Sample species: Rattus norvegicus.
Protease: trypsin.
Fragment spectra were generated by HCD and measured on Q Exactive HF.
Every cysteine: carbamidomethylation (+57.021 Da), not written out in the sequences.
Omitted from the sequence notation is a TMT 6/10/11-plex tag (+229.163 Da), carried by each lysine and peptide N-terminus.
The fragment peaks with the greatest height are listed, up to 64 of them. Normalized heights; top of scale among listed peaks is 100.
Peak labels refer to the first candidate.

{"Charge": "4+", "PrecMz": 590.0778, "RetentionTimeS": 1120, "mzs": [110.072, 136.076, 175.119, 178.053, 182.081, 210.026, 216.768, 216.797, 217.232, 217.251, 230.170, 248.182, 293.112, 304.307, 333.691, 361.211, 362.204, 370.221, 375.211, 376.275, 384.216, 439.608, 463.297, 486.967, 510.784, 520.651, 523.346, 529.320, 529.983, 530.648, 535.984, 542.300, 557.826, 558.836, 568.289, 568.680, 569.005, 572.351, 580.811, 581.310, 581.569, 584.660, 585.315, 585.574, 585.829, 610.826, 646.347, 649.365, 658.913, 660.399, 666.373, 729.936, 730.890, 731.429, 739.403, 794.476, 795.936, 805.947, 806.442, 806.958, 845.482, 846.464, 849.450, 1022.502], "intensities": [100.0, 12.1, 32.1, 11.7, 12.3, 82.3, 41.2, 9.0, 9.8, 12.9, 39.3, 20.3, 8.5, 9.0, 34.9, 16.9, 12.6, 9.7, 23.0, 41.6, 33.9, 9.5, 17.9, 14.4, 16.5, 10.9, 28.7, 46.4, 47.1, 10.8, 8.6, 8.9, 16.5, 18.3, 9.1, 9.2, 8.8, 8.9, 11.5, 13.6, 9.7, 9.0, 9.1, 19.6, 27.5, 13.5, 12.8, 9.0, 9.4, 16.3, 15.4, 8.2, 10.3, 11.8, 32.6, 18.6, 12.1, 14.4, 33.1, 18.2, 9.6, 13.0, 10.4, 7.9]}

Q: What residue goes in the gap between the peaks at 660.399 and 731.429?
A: Observed 71.030, residue mass 71.037, matched to alanine (A).

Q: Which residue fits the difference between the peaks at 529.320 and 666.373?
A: The gap is 137.053, which matches histidine (H), residue mass 137.059.

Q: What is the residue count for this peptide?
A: Residues: 17.

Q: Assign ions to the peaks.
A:
- 376.275: y1+ +K
- 523.346: y2+ +F
- 660.399: y3+ +H
- 731.429: y4+ +A
- 845.482: y5+ +N
- 542.300: y7++ +TH
- 610.826: y8++ +H
- 739.403: y11++ +GTV
- 795.936: y12++ +L
- 846.464: y13++ +T
- 529.320: b3+ +VAE
- 666.373: b4+ +H
- 333.691: b4++
- 384.216: b5++ +T
- 849.450: b14++
- 730.890: y11-NH3++
- 375.211: b5-H2O++
- 510.784: b8-H2O++
- 585.574: p-H2O++++
- 585.829: p-NH3++++
- 110.072: immonium H
- 230.170: intact tag

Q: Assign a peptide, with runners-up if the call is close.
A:
1) VAEHTLGTVHTHNAHFK 99%

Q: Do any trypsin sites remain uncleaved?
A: Zero.

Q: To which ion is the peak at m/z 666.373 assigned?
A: m/z 666.373 is labelled b4+, which refers to the first 4 residues (VAEH), charge 1+.